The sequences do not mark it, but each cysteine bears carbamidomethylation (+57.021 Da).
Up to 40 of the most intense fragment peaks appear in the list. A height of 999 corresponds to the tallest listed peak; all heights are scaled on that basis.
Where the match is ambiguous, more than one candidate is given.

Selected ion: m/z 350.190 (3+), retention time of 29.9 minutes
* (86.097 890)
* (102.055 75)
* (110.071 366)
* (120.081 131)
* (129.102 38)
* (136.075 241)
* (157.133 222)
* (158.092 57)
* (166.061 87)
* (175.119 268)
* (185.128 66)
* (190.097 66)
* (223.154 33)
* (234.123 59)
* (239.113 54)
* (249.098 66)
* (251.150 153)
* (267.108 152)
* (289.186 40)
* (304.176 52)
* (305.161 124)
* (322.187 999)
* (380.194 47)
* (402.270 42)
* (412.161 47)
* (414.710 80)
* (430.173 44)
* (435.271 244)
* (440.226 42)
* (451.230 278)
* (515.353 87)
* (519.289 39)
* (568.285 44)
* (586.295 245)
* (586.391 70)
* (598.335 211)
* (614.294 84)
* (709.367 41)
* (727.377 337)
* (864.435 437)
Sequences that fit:
1. AIHEYLFR (confidence 0.99)
Modified residues: none; Matched intensity: 90%; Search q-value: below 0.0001
Ions assigned:
175.119 y(1)
435.271 y(3)
598.335 y(4)
864.435 y(6)
185.128 b(2)
322.187 b(3)
451.230 b(4)
614.294 b(5)
727.377 b(6)
158.092 y(1)-NH3
305.161 y(2)-NH3
304.176 b(3)-H2O
709.367 b(6)-H2O
157.133 a(2)
586.295 a(5)
223.154 internal-IH-CO
239.113 internal-HE-CO
249.098 internal-HE-H2O
251.150 internal-IH
267.108 internal-HE
380.194 internal-IHE
412.161 internal-HEY-H2O
430.173 internal-HEY
86.097 imm L/I
102.055 imm E
110.071 imm H
120.081 imm F
136.075 imm Y

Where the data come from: The sample was sourced from Sordaria macrospora. Experimental condition: strain: R19027 (wild type); genotype: wild type; genome: PRJNA391581; material: mycelium; time: 7 days; medium: BMM liquid medium; method: trypsin digestion, pH 8. Proteolytic enzyme: trypsin.